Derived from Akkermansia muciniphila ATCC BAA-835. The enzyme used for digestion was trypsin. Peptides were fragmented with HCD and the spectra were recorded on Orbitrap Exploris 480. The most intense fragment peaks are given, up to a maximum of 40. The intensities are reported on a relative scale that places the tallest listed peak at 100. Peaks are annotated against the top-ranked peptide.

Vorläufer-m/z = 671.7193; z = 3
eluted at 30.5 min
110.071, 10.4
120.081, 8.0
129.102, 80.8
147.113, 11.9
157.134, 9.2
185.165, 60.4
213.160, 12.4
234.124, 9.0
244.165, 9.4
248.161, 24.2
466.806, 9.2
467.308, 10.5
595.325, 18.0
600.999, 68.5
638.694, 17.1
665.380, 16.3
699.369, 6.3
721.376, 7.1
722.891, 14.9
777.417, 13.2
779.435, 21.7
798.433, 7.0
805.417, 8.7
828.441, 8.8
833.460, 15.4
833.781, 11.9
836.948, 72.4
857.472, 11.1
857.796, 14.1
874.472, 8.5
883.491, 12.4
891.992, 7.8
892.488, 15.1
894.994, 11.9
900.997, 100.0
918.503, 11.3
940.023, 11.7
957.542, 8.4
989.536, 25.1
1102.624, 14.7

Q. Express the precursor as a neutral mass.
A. It comes to 2012.136 Da, via (m/z − 1.00728) × 3.

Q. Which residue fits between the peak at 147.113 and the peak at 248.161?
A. The match is threonine (T): gap 101.048, residue mass 101.048.

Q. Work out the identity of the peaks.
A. 147.113 y1 +K; 248.161 y2 +T; 805.417 y7; 918.503 y8 +L; 989.536 y9 +A; 1102.624 y10 +L; 665.380 y12++ +NL; 722.891 y13++ +D; 779.435 y14++ +L; 836.948 y15++ +D; 900.997 y16++ +K; 600.999 y16+++; 957.542 y17++ +I; 638.694 y17+++; 213.160 b2 +VI; 798.433 b7; 883.491 b16++; 129.102 y1-H2O; 828.441 y15-NH3++; 891.992 y16-H2O++; 892.488 y16-NH3++; 185.165 a2

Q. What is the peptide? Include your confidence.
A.
1. VIKDLDNLLALNRSAETK | confident, 99%